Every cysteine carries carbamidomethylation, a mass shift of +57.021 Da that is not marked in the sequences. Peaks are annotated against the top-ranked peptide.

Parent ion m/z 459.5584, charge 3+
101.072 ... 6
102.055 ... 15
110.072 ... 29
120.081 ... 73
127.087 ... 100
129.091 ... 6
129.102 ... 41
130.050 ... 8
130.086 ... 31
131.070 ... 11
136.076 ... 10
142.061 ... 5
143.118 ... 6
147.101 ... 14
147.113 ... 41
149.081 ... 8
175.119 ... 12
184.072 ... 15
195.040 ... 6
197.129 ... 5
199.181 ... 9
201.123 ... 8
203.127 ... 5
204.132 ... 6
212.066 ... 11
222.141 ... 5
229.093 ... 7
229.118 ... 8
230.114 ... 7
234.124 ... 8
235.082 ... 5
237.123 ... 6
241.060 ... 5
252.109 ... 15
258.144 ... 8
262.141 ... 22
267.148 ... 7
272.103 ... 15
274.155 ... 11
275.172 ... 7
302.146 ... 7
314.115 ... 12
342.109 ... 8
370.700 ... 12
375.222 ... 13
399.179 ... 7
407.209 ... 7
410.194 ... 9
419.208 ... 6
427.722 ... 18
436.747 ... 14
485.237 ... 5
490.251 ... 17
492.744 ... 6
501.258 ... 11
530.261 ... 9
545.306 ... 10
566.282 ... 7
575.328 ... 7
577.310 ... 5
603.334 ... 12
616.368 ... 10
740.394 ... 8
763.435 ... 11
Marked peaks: 147.113 y1, 262.141 y2, 375.222 y3, 490.251 y4, 603.334 y5, 740.394 y6, 370.700 y6++, 427.722 y7++, 501.258 y8++, 229.093 b2, 129.102 y1-H2O, 130.086 y1-NH3, 419.208 y7-NH3++, 492.744 y8-NH3++, 566.282 y9-NH3++, 212.066 b2-NH3, 399.179 internal FNH, 110.072 H immonium, 120.081 F immonium
Sequences that fit:
1) NNFFNHIDIDK	99%
PTMs: none; Backbone bonds with an ion: 9 of 10; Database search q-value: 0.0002; Neutral mass: 1375.653 Da

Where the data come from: Enzyme: trypsin. Instrument and fragmentation method: Q Exactive HF, HCD.